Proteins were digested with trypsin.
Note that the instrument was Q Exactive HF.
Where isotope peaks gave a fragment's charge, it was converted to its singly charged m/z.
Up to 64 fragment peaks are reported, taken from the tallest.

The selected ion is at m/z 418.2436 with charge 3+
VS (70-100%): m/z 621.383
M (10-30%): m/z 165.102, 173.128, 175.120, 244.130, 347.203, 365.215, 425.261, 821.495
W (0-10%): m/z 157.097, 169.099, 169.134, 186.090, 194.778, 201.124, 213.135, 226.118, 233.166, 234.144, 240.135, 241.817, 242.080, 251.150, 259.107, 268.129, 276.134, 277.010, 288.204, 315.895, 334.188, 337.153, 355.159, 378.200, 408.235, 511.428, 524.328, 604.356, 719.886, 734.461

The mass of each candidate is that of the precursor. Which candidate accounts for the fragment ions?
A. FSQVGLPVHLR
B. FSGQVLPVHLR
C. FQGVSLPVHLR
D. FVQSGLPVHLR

Answer: C (FQGVSLPVHLR).

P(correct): 99%
Peak labels: internal-GV (157.097); internal-SL-CO (173.128); y1 (175.120); internal-SL (201.124); y3++ (213.135); internal-GVS-H2O (226.118); internal-GVS (244.130); internal-HL (251.150); b2-NH3 (259.107); b2 (276.134); y2 (288.204); internal-PVH (334.188); y3-NH3 (408.235); y3 (425.261); y4 (524.328); y5-NH3 (604.356); y5 (621.383); y6 (734.461); y7 (821.495)